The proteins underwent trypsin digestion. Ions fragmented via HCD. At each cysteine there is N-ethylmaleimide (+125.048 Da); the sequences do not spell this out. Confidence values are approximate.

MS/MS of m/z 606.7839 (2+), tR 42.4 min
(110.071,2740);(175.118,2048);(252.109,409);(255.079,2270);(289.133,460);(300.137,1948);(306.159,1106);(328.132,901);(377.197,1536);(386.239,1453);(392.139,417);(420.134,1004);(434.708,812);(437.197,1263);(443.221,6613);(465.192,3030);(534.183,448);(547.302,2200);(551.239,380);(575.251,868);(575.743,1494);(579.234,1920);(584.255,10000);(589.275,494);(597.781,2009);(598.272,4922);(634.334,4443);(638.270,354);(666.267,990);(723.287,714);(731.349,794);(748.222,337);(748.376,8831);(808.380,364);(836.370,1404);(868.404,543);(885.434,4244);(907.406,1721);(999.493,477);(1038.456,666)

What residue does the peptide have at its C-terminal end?
Residue: arginine (R).

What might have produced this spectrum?
#1 CVHNSGLAMR (confidence 99%)

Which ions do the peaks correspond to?
175.118 is y(1)+; 306.159 is y(2)+; 377.197 is y(3)+; 547.302 is y(5)+; 634.334 is y(6)+; 748.376 is y(7)+; 885.434 is y(8)+; 443.221 is y(8)++; 328.132 is b(2)+; 465.192 is b(3)+; 579.234 is b(4)+; 666.267 is b(5)+; 723.287 is b(6)+; 836.370 is b(7)+; 907.406 is b(8)+; 1038.456 is b(9)+; 289.133 is y(2)-NH3+; 731.349 is y(7)-NH3+; 868.404 is y(8)-NH3+; 434.708 is y(8)-NH3++; 300.137 is a(2)+; 437.197 is a(3)+; 551.239 is a(4)+; 638.270 is a(5)+; 808.380 is a(7)+; 597.781 is p-H2O++; 598.272 is p-NH3++; 252.109 is HN internal; 110.071 is imm(H)